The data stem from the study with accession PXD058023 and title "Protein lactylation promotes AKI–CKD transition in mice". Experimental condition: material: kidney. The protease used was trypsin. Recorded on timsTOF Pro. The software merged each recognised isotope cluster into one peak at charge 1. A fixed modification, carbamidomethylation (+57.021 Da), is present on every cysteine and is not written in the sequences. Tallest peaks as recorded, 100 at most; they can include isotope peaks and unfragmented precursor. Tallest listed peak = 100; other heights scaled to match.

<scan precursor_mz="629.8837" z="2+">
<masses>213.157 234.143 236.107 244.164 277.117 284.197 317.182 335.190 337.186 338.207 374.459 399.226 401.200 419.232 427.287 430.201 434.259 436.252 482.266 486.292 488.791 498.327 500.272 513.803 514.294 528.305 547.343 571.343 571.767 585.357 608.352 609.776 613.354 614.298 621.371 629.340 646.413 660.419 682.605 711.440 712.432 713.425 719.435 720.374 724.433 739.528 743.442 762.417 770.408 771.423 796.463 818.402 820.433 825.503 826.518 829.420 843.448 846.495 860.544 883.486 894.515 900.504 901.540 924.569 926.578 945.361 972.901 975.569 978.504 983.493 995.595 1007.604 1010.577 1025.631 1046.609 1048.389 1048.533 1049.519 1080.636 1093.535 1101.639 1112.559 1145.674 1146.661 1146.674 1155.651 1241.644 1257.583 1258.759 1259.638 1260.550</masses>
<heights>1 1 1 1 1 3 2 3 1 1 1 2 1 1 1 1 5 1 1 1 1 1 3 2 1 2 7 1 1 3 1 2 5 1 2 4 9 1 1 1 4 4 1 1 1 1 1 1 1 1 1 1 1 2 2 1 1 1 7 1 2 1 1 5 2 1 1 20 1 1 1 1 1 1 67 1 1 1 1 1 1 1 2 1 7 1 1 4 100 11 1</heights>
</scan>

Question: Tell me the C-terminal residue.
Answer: Lysine (K)

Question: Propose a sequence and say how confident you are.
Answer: LVADK(hib)VIVTSK
Assignment confidence: strong, 90%
Other possibilities: none

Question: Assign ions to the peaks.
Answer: 234.143 y2, 335.190 y3, 434.259 y4, 547.343 y5, 646.413 y6, 860.544 y7, 975.569 y8, 1046.609 y9, 1145.674 y10, 213.157 b2, 284.197 b3, 399.226 b4, 613.354 b5, 712.432 b6, 825.503 b7, 924.569 b8, 1025.631 b9, 317.182 y3-18, 1007.604 b9-18, 585.357 a5, 621.371 precursor-17^2+, 1258.759 precursor, 401.200 int ADK(hib), 427.287 int K(hib)VI, 500.272 int VADK(hib)

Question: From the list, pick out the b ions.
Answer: b2, b3, b4, b5, b6, b7, b8 and b9.